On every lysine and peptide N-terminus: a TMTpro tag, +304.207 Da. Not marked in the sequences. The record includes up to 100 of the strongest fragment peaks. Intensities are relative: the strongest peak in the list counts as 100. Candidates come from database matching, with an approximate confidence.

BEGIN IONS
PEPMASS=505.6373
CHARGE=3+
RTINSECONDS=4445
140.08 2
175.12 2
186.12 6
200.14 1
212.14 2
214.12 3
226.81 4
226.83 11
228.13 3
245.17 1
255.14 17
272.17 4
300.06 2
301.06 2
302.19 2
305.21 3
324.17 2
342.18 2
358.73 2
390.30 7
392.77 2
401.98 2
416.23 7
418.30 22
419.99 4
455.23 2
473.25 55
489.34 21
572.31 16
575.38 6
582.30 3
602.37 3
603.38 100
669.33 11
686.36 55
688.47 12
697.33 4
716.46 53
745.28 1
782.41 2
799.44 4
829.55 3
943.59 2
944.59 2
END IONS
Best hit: IANLINVGGSPR
How sure: 0.60
Other candidates: LANLINVGGSPR, 0.35
The I/L forms fit the peaks equally well.
Neutral mass: 1513.890 Da
Fragment assignments, taking the likeliest candidate: 175.12 [y1], 272.17 [y2], 416.23 [y4], 473.25 [y5], 572.31 [y6], 686.36 [y7], 799.44 [y8], 418.30 [b1], 489.34 [b2], 603.38 [b3], 716.46 [b4], 829.55 [b5], 943.59 [b6], 255.14 [y2-NH3], 342.18 [y3-NH3], 455.23 [y5-H2O], 669.33 [y7-NH3], 782.41 [y8-NH3], 390.30 [a1], 575.38 [a3], 688.47 [a4], 186.12 [internal NV-CO], 200.14 [internal NL-CO], 214.12 [internal NV], 228.13 [internal NL], 305.21 [cleaved tag]

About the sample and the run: Taxonomy: Bdellovibrio bacteriovorus HD100. Sample conditions: strain: HD100 and K-12 MG1655; material: cell pellet; genotype: wild type; medium: Ca/HEPES buffer. The protease used was trypsin. Measurements were performed with Orbitrap Fusion Lumos as the instrument.